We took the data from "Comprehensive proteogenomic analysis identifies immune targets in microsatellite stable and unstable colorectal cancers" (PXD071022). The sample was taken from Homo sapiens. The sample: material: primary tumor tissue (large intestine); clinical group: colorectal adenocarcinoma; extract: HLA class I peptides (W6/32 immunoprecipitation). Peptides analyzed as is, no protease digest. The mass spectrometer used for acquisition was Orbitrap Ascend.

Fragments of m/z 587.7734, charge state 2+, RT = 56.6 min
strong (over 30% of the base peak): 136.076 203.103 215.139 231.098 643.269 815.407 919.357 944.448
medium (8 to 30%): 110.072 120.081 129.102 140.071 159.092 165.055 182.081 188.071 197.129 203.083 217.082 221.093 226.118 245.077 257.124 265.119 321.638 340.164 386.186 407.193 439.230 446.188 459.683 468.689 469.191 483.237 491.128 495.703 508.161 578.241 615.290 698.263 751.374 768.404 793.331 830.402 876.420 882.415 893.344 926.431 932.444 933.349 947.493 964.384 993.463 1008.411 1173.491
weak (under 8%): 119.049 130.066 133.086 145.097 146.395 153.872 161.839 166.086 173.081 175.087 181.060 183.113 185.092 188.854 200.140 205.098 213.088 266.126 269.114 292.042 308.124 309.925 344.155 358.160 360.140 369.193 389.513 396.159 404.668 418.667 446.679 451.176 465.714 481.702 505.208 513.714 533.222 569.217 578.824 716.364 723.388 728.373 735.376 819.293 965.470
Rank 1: TEESLRNYY (prob. 99%)
Modified residues: none
Precursor mass error: +1.7 ppm
Bonds covered: 7 of 8
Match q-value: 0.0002
Order taken from the database: T1-E2
What each peak is:
* 182.081 = y1
* 615.290 = y4
* 728.373 = y5
* 815.407 = y6
* 944.448 = y7
* 231.098 = b2
* 360.140 = b3
* 716.364 = b6
* 830.402 = b7
* 993.463 = b8
* 926.431 = y7-H2O
* 213.088 = b2-H2O
* 407.193 = b7-NH3^2+
* 203.103 = a2
* 965.470 = a8
* 136.076 = imm Y